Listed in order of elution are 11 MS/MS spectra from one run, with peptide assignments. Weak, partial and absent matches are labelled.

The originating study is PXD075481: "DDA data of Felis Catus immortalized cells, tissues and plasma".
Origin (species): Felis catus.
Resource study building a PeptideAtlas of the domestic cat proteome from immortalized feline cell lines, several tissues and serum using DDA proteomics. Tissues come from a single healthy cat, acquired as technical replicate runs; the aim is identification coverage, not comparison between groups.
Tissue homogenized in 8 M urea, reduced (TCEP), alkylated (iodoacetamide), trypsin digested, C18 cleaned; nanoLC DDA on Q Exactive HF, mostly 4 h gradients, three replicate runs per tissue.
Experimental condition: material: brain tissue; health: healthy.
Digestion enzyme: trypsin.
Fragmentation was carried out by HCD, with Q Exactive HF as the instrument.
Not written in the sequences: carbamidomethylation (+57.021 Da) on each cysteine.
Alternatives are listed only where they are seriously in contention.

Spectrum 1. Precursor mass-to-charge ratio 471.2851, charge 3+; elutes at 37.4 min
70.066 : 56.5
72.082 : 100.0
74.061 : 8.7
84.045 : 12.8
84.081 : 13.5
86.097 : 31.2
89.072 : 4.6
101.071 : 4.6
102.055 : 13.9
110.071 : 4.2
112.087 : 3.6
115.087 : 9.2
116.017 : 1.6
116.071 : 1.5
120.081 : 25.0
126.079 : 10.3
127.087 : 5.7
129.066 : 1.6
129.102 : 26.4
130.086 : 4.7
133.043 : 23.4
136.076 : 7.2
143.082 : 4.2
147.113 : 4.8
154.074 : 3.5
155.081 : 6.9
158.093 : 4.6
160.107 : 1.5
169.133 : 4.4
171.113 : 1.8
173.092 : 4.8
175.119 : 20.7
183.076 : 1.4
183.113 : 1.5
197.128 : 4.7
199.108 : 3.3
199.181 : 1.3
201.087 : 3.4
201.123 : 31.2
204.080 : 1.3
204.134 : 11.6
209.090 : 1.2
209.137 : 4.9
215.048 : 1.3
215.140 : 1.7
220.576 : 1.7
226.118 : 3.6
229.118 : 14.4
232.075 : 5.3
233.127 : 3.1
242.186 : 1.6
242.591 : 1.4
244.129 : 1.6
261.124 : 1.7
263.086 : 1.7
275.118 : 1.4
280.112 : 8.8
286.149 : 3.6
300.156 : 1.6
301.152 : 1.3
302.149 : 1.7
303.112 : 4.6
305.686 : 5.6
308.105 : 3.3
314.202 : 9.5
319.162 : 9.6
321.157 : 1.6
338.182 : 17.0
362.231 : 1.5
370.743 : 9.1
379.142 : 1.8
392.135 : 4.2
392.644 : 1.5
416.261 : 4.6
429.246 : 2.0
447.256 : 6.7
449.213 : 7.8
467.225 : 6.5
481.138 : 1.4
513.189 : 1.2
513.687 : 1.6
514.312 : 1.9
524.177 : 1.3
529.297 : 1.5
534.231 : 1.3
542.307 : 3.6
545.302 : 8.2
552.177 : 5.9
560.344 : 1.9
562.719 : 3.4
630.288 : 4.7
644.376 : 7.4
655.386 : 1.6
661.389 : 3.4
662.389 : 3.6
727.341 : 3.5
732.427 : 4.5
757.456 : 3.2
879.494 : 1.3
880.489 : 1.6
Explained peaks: 175.12 = y1+, 416.26 = y3+, 545.30 = y4+, 644.38 = y5+, 757.46 = y6+, 542.31 = b4+, 655.39 = b5+, 158.09 = y1-NH3+, 286.15 = y2-NH3+, 514.31 = a4+, 72.08 = V immonium, 84.05 = E-H2O immonium, 84.08 = K-NH3 immonium, 86.10 = L/I immonium, 101.07 = Q immonium, 102.06 = E immonium, 112.09 = R-NH3 immonium
Best hit: RKQELLVEIQR 80%

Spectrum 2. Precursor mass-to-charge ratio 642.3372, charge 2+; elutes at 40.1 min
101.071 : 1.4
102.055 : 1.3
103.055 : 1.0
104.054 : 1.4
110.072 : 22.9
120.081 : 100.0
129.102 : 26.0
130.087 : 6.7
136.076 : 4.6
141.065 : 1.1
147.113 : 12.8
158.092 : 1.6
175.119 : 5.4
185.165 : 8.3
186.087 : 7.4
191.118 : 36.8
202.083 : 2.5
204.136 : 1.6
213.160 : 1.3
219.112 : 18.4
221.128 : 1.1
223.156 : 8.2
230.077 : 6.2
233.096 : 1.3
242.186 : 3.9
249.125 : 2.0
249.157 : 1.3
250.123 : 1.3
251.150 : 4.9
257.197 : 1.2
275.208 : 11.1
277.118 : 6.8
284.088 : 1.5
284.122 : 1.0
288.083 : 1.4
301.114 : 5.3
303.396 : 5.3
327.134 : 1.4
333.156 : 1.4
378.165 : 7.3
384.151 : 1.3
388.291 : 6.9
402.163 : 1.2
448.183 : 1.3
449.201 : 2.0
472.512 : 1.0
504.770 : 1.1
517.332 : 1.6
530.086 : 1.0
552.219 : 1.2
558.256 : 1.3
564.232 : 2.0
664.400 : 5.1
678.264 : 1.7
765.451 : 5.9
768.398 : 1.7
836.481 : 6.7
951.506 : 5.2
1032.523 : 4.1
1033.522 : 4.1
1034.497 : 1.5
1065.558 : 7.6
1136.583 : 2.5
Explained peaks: nothing assigned
Best hit: no reliable match

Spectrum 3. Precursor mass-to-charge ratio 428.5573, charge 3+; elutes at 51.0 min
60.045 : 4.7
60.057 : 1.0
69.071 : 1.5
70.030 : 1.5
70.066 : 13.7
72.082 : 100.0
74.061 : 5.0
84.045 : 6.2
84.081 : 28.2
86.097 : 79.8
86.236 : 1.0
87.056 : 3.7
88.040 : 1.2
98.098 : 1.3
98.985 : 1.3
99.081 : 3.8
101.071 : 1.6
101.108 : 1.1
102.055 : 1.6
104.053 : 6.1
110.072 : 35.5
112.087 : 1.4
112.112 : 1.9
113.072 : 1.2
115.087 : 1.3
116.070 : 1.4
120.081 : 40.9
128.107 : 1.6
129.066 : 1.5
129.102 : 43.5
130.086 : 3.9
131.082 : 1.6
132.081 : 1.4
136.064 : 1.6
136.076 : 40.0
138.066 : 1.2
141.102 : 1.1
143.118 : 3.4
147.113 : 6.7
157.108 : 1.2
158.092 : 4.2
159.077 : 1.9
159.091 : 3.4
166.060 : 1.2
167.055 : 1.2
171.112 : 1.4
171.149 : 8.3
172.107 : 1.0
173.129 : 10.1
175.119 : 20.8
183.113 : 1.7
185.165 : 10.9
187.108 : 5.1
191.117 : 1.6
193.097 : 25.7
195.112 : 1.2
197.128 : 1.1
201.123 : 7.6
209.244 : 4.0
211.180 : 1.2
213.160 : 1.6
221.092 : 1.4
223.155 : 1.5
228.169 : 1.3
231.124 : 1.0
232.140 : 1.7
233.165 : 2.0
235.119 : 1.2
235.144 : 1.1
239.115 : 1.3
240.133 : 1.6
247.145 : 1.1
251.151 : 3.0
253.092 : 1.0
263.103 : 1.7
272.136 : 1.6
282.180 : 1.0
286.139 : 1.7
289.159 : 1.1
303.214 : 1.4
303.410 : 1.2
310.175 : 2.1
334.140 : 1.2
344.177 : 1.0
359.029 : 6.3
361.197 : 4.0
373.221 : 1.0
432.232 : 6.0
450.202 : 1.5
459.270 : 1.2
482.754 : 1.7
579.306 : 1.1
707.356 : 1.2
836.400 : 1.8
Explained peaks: 175.12 = y1+, 361.20 = y2+, 432.23 = y3+, 579.31 = y4+, 707.36 = y5+, 836.40 = y6+, 482.75 = y7++, 221.09 = b2+, 157.11 = y1-H2O+, 158.09 = y1-NH3+, 344.18 = y2-NH3+, 193.10 = a2+, 228.17 = int. VK, 72.08 = V immonium, 84.05 = E-H2O immonium, 84.08 = K-NH3 immonium, 101.07 = Q immonium, 101.11 = K immonium, 102.06 = E immonium, 112.09 = R-NH3 immonium, 120.08 = F immonium, 136.08 = Y immonium, 159.09 = W immonium
Best hit: GYVKEQFAWR 95%
Bond coverage: 8 of 9 | Protein match: Small ribosomal subunit protein eS10 (A0ABI8ABG1) | Position in protein: 56-65 | Stretches of unproven order: G1-Y2

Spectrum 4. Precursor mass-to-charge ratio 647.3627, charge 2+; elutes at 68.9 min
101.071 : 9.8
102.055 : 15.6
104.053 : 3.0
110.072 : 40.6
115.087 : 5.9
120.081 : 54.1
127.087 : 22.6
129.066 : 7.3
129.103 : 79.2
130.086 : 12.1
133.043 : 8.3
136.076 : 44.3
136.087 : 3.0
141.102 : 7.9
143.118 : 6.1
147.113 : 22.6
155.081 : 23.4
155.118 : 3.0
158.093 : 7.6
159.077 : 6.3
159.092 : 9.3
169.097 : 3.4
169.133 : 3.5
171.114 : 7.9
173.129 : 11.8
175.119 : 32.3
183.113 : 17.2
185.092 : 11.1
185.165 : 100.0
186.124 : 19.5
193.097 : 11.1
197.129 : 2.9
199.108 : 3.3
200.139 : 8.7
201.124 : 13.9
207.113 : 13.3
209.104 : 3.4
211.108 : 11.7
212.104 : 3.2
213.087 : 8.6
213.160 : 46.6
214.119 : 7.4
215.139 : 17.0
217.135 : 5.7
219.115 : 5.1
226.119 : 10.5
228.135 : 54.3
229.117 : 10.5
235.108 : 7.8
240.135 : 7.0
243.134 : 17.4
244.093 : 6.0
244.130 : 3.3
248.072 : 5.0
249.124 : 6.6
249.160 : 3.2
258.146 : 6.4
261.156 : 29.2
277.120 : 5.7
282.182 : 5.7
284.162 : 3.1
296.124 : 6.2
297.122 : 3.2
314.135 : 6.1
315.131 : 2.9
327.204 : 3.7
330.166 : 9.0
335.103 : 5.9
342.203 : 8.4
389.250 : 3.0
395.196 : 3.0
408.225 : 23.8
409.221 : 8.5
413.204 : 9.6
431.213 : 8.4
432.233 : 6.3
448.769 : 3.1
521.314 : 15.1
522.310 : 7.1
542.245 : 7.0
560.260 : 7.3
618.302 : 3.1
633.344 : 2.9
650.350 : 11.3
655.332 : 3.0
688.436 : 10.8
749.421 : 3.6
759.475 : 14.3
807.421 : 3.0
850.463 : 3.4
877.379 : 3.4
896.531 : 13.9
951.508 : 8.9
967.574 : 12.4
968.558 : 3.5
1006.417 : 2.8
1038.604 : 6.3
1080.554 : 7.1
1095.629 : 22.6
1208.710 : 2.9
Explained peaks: nothing assigned
Best hit: no reliable match

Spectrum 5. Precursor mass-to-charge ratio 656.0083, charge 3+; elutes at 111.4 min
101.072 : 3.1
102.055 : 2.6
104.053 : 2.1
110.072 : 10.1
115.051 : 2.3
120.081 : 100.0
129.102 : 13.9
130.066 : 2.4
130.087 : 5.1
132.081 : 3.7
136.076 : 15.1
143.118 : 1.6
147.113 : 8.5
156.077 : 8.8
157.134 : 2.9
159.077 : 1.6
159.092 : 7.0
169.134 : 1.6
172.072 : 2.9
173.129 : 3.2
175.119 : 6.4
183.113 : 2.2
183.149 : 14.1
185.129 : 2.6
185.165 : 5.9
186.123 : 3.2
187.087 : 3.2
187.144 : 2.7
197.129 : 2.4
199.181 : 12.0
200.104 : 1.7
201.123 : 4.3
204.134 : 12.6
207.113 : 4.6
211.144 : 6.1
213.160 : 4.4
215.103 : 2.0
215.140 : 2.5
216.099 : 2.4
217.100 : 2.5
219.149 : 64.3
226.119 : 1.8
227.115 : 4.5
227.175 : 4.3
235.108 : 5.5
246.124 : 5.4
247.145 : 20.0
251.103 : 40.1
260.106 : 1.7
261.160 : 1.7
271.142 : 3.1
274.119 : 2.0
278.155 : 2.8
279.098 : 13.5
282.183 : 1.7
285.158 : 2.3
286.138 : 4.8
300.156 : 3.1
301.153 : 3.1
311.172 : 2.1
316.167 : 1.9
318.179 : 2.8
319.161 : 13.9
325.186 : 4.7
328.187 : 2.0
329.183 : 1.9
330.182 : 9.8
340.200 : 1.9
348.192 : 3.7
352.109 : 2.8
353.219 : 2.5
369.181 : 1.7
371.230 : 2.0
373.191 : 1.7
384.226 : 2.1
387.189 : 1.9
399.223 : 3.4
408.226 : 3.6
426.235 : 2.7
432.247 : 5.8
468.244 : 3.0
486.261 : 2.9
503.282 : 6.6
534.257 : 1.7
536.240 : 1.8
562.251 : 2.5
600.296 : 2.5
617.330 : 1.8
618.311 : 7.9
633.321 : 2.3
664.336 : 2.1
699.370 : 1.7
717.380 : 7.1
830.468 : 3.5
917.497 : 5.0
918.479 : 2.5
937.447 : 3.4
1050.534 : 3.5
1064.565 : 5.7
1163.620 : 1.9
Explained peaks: 147.11 = y1+, 278.16 = y2+, 536.24 = y4+, 664.34 = y5+, 937.45 = y7+, 1050.53 = y8+, 1163.62 = y9+, 279.10 = b2+, 129.10 = y1-H2O+, 130.09 = y1-NH3+, 260.11 = y4-NH3++, 251.10 = a2+, 102.06 = E immonium, 104.05 = M immonium, 136.08 = Y immonium, 159.09 = W immonium
Best hit: DYVPLNTILSWKEEMK 95%
Bond coverage: 8 of 15 | Stretches of unproven order: D1-Y2, V3-T7, S10-W11

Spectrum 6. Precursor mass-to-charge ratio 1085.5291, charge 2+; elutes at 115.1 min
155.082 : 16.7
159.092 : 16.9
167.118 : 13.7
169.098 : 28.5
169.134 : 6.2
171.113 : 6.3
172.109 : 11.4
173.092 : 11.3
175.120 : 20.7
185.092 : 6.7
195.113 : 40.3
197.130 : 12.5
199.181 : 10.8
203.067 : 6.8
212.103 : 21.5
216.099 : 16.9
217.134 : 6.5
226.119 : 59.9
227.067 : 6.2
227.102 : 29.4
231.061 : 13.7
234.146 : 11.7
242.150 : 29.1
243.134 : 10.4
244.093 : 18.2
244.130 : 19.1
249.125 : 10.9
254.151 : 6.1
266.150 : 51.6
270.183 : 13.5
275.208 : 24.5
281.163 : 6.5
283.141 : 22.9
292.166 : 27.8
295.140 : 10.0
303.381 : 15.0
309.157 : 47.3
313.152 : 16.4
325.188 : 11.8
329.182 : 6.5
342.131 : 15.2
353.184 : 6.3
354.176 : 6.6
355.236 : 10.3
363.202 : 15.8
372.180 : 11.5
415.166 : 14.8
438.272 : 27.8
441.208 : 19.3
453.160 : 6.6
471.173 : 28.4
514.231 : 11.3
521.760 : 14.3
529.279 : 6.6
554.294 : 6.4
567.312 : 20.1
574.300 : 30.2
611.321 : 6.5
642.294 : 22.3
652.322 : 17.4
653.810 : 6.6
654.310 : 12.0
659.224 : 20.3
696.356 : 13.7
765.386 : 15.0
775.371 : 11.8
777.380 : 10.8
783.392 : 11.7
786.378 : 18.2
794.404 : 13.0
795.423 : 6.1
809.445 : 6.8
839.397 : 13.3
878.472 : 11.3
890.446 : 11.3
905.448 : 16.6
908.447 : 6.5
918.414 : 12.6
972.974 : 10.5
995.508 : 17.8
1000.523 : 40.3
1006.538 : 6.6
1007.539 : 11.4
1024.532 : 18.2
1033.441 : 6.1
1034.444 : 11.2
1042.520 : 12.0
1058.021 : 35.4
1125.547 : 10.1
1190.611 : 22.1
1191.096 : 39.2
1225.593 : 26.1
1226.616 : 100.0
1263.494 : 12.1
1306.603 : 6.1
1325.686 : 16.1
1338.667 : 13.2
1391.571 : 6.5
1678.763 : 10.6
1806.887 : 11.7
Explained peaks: 175.12 = y1+, 1000.52 = y10+, 1226.62 = y12+, 1325.69 = y13+, 342.13 = b3+, 471.17 = b4+, 659.22 = b6+, 227.07 = b2-H2O+, 453.16 = b4-H2O+, 159.09 = W immonium
Best hit: [Acetyl]-SDPEMGWVPEPPAMTLGASR 75%

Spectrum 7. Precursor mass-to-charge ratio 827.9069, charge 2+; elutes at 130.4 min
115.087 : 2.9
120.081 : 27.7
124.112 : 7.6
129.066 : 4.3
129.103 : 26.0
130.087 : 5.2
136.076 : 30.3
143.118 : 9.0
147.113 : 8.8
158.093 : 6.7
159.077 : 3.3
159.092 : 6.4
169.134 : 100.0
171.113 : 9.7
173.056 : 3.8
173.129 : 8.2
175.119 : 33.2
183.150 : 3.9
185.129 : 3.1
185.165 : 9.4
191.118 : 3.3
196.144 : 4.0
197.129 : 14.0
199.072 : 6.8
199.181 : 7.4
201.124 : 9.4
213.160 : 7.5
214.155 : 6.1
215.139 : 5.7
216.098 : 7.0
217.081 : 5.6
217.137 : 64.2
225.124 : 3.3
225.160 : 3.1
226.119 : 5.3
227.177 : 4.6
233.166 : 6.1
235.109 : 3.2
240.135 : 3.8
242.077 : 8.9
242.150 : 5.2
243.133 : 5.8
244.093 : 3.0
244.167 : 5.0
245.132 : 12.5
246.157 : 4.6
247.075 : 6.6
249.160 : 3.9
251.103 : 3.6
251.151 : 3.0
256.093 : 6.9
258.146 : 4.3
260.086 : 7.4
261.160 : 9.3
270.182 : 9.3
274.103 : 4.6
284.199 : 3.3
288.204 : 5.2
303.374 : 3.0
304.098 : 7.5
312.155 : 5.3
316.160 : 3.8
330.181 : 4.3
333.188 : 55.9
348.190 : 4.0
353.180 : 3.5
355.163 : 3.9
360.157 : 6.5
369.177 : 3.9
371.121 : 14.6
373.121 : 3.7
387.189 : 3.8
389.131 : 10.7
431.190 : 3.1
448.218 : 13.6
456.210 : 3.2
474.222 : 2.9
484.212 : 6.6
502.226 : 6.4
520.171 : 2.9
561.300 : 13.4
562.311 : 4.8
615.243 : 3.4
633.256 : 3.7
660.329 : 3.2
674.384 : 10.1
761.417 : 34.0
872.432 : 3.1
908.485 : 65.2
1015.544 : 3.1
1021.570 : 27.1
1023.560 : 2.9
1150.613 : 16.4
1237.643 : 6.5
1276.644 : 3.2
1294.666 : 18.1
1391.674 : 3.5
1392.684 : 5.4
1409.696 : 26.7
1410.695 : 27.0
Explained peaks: nothing assigned
Best hit: no peptide assigned
Part of the spectrum fits: LMDGSEIFSLLDSAR (2+, m/z 827.41): 175.12 = y1+, 245.13 = b2+, 246.16 = y2+, 333.19 = y3+, 360.16 = b3+, 448.22 = y4+, 561.30 = y5+, 633.26 = b6+, 674.38 = y6+, 761.42 = y7+, 908.49 = y8+, 1021.57 = y9+, 1150.61 = y10+, 1237.64 = y11+, 1294.67 = y12+, 1409.70 = y13+

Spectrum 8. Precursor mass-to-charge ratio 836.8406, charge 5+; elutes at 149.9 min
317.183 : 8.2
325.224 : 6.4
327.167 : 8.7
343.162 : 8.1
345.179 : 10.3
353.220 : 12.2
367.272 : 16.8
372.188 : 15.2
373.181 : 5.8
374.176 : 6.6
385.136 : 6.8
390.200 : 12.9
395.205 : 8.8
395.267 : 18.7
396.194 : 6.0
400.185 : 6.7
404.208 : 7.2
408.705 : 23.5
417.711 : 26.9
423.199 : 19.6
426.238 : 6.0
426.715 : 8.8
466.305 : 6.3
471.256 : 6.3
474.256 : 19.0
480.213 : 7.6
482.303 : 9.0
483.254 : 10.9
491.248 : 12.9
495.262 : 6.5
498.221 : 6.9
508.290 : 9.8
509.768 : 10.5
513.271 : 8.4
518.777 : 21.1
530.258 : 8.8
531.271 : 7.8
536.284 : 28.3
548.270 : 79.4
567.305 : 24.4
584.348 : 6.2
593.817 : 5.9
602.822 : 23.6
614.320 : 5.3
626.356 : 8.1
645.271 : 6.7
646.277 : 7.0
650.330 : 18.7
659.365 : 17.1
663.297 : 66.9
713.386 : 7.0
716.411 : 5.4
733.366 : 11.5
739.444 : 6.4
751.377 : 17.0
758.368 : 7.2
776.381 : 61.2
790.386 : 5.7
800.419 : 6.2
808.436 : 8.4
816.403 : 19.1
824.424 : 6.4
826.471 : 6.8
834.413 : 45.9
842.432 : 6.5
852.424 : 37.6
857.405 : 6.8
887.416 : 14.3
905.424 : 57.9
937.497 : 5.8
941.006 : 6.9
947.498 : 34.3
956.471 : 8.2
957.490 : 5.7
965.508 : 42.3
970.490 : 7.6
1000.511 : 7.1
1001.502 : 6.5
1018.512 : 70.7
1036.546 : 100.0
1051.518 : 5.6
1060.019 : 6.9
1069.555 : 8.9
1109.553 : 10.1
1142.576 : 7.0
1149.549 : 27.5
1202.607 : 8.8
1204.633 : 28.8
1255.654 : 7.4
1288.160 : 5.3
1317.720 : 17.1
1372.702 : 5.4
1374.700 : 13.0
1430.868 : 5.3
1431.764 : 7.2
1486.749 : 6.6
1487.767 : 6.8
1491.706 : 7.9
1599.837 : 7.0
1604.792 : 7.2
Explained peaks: nothing assigned
Best hit: unidentified

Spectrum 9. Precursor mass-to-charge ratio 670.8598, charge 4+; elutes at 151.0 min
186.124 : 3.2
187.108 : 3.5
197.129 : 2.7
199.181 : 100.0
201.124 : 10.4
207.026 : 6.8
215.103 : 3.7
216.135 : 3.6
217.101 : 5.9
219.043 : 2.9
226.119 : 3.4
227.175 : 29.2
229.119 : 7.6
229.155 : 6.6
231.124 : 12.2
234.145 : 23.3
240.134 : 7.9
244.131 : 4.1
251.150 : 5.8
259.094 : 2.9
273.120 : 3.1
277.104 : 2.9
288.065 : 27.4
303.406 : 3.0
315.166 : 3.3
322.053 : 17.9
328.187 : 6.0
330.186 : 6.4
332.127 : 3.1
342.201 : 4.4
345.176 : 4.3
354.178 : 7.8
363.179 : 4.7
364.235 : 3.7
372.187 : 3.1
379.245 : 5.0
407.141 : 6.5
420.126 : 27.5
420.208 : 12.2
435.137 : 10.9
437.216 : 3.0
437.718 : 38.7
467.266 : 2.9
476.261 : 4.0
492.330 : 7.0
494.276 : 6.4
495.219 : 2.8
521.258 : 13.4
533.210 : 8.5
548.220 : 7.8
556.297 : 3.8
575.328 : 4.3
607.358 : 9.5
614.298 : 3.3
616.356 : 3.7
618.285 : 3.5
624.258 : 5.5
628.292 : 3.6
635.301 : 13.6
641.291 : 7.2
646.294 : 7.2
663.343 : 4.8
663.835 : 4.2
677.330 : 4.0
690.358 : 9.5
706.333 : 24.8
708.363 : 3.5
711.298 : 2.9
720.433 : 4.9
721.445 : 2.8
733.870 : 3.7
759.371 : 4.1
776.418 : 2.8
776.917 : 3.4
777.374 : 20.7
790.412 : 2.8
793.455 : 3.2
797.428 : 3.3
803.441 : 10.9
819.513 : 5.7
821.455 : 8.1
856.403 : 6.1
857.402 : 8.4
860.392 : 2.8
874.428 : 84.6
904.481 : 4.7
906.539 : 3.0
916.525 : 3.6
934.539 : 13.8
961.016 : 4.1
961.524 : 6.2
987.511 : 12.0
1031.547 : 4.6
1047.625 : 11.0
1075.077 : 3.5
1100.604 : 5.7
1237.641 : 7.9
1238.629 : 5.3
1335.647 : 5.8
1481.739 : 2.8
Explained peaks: nothing assigned
Best hit: unassigned

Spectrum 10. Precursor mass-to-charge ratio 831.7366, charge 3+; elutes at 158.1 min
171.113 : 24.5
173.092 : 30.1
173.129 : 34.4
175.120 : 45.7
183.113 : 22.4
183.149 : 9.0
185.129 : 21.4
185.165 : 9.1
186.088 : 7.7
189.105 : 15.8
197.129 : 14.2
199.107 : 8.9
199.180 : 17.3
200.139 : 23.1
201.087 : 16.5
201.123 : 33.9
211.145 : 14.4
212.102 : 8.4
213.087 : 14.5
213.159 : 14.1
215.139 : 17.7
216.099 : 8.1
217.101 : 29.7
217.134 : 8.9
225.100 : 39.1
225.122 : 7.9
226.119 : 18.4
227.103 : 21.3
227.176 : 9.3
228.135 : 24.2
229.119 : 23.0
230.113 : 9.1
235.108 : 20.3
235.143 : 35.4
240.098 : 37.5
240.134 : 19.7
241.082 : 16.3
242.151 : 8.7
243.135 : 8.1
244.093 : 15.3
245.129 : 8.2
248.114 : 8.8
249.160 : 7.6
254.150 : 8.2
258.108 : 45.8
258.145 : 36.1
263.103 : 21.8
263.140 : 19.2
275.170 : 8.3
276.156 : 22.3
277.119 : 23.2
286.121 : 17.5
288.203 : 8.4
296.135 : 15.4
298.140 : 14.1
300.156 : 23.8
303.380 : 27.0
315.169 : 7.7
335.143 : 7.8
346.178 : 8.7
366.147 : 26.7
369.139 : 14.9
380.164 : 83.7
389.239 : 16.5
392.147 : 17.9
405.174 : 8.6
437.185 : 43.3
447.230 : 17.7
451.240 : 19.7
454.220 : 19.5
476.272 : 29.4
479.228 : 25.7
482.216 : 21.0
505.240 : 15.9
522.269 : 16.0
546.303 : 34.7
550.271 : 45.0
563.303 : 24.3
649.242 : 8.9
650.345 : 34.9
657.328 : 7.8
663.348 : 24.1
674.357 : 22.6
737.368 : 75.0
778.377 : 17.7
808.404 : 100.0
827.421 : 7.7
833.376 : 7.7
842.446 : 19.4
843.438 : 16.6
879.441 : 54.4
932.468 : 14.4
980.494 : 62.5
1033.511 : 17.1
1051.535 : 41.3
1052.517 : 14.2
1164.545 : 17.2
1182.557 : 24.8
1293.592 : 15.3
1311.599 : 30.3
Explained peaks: nothing assigned
Best hit: unidentified

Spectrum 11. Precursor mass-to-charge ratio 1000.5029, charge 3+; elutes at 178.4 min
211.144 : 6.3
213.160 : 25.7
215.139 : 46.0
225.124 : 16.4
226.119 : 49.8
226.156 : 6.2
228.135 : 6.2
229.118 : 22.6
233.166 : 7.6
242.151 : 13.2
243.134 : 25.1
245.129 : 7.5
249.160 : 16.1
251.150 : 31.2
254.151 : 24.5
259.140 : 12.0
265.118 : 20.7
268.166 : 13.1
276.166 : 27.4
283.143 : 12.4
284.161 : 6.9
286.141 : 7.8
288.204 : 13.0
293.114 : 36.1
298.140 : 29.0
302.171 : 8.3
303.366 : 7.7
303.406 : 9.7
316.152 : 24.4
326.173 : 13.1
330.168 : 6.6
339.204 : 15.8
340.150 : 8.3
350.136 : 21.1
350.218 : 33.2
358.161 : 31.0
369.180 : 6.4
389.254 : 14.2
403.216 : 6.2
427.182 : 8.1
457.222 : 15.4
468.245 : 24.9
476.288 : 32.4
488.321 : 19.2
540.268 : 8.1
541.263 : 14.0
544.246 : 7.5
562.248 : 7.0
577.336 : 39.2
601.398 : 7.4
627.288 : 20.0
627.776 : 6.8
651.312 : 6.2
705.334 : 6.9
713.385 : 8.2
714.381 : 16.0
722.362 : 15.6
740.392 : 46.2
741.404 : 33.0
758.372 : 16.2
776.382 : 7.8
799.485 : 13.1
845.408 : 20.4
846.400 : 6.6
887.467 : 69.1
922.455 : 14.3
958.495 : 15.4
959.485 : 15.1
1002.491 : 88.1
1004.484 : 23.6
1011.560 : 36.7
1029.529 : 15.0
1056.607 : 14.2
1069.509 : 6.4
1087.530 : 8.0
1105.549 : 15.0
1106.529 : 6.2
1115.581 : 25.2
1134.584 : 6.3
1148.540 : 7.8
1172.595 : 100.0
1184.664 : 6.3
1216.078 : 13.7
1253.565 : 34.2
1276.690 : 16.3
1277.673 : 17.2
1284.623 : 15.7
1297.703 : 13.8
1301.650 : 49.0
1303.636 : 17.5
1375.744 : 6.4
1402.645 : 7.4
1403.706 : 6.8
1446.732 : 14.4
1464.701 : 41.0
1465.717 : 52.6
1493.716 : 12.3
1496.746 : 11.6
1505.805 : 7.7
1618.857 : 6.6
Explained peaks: nothing assigned
Best hit: unidentified